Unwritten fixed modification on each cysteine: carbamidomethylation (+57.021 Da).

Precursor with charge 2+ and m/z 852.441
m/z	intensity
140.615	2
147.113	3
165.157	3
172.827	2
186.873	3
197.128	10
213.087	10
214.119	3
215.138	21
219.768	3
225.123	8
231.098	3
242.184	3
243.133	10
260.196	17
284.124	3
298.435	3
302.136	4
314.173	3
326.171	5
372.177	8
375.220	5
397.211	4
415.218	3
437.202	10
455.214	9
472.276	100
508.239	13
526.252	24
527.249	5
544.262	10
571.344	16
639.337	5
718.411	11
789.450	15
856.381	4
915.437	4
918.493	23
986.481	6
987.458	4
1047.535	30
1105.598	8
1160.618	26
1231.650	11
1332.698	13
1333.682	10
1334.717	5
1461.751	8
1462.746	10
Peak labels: 147.113 -> y1 | 260.196 -> y2 | 375.220 -> y3 | 472.276 -> y4 | 571.344 -> y5 | 718.411 -> y6 | 789.450 -> y7 | 918.493 -> y8 | 1047.535 -> y9 | 1160.618 -> y10 | 1231.650 -> y11 | 1332.698 -> y12 | 1461.751 -> y13 | 243.133 -> b2 | 372.177 -> b3 | 544.262 -> b5 | 915.437 -> b8 | 242.184 -> y2-H2O | 225.123 -> b2-H2O | 455.214 -> b4-H2O | 526.252 -> b5-H2O | 639.337 -> b6-H2O | 215.138 -> a2 | 197.128 -> internal-VP | 213.087 -> internal-PD | 231.098 -> internal-ET | 284.124 -> internal-ETA-H2O | 302.136 -> internal-ETA | 314.173 -> internal-ALE | 326.171 -> internal-PDL | 415.218 -> internal-IETA | 1462.746 -> y13 isotope
Best candidate: EIETALEEAFVPDLK, probability 99%
PTMs: none
Formula: C77H122N16O27
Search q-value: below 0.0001
Observed mass: 1702.867 Da

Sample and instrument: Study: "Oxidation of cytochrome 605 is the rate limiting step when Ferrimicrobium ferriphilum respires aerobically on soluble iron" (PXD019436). Sample: Ferrimicrobium acidiphilum DSM 19497. Conditions of this sample: strain: DSM 19497; material: cells. Cleavage enzyme: trypsin. Instrument and fragmentation method: Orbitrap Fusion, HCD.